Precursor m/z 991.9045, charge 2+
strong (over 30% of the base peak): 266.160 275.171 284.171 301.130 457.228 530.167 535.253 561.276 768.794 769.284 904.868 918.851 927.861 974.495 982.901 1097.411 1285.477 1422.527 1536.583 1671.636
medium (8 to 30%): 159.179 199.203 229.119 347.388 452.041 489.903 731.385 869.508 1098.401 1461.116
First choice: C[Pyro-carbamidomethyl]RDDSFFGETSHNYHK [0.35]
Neutral mass: 1981.794 Da
Fragment assignments: 284.17 -> y2, 561.28 -> y4, 530.17 -> b4, 1097.41 -> b9, 1285.48 -> b11, 1422.53 -> b12, 1536.58 -> b13, 768.79 -> b13^2, 918.85 -> b15^2, 266.16 -> y2-H2O, 982.90 -> p-H2O^2, 301.13 -> int. YH

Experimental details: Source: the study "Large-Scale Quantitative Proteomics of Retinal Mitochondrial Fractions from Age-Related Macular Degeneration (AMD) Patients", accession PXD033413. Sampled organism(s): Homo sapiens. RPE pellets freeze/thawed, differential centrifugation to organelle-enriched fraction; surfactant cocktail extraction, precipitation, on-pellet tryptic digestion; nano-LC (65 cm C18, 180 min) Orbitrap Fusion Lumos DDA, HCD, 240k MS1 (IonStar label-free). Proteolytic enzyme: trypsin. Source instrument: Orbitrap Fusion Lumos.